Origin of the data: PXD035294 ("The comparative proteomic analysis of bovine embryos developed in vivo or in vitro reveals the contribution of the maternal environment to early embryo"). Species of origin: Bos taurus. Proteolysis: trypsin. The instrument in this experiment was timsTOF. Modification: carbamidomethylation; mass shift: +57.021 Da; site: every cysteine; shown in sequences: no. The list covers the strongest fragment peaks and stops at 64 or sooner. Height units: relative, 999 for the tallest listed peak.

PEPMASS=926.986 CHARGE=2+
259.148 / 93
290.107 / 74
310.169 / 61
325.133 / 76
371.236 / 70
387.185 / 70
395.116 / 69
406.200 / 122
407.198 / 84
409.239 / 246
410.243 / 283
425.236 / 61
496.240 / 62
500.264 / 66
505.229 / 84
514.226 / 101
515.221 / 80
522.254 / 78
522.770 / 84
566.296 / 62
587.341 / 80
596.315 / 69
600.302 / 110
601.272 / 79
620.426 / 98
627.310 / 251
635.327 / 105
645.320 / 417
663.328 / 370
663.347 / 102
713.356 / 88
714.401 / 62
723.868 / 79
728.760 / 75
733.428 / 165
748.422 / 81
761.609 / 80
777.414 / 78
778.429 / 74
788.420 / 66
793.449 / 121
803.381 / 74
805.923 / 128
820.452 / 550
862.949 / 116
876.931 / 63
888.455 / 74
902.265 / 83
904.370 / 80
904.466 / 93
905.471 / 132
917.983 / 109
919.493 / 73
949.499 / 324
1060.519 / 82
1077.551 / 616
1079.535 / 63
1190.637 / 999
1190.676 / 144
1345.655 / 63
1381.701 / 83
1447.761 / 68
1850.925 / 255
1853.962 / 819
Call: ELYGSILQESPQVVYK
Confidence: 99%
PTMs: none | Elemental formula: C85H133N19O27 | Theoretical neutral mass: 1851.9618 Da | Bond coverage: 10 of 15 | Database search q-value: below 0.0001 | From protein: Phosphatidate cytidylyltransferase, mitochondrial (TAMM41, Q32L81) | Protein positions: 212-227 | Protein's organism: Bos taurus
Assigned peaks:
259.148 / 93 = ?
290.107 / 74 = ?
310.169 / 61 = y2
325.133 / 76 = ?
371.236 / 70 = ?
387.185 / 70 = ?
395.116 / 69 = ?
406.200 / 122 = b3
407.198 / 84 = ?
409.239 / 246 = y3
410.243 / 283 = ?
425.236 / 61 = ?
496.240 / 62 = ?
500.264 / 66 = ?
505.229 / 84 = ?
514.226 / 101 = ?
515.221 / 80 = ?
522.254 / 78 = ?
522.770 / 84 = ?
566.296 / 62 = ?
587.341 / 80 = ?
596.315 / 69 = ?
600.302 / 110 = ?
601.272 / 79 = ?
620.426 / 98 = ?
627.310 / 251 = ?
635.327 / 105 = ?
645.320 / 417 = b6-H2O
663.328 / 370 = b6
663.347 / 102 = ?
713.356 / 88 = ?
714.401 / 62 = ?
723.868 / 79 = ?
728.760 / 75 = ?
733.428 / 165 = y6
748.422 / 81 = ?
761.609 / 80 = ?
777.414 / 78 = ?
778.429 / 74 = ?
788.420 / 66 = ?
793.449 / 121 = ?
803.381 / 74 = ?
805.923 / 128 = y14++
820.452 / 550 = y7
862.949 / 116 = ?
876.931 / 63 = ?
888.455 / 74 = ?
902.265 / 83 = ?
904.370 / 80 = ?
904.466 / 93 = b8
905.471 / 132 = ?
917.983 / 109 = p-H2O++
919.493 / 73 = ?
949.499 / 324 = y8
1060.519 / 82 = y9-NH3
1077.551 / 616 = y9
1079.535 / 63 = ?
1190.637 / 999 = y10
1190.676 / 144 = ?
1345.655 / 63 = b12
1381.701 / 83 = ?
1447.761 / 68 = y13
1850.925 / 255 = ?
1853.962 / 819 = ?